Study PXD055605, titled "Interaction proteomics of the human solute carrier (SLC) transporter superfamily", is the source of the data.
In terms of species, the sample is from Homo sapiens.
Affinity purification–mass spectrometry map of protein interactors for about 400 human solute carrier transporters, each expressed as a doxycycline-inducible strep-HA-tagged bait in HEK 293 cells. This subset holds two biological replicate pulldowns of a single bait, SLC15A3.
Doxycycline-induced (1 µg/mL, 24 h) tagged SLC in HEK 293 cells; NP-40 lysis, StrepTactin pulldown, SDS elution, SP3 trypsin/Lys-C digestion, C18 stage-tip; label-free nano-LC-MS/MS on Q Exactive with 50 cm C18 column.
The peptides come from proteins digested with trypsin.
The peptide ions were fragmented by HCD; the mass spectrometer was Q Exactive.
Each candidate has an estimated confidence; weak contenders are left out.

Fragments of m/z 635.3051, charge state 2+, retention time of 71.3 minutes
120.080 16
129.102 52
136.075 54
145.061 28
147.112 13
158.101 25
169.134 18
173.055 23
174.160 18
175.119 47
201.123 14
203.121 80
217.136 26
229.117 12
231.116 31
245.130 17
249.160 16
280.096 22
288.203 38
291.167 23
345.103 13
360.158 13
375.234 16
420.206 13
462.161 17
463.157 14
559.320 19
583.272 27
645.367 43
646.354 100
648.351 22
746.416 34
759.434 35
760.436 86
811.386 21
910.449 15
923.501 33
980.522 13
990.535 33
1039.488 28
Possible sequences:
#1 MVEVDIYESGK: 99%
Formula: C55H88N12O20S; Theoretical neutral mass: 1268.5959 Da; Precursor mass error: -0.2 ppm; Matched intensity: 32%; Backbone bonds with an ion: 7 of 10; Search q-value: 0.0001; From protein: Threonylcarbamoyladenosine tRNA methylthiotransferase (CDKAL1, Q5VV42); Organism: Homo sapiens; Observed mass: 1268.596 Da; Stretches of unproven order: M1-V2, D5-I6, S9-G10
Assignments:
203.121  a2
136.075  immonium Y
129.102  y1-H2O
231.116  b2
1039.488  y9
583.272  y5
291.167  y3
811.386  y7
910.449  y8
420.206  y4
147.112  y1
360.158  b3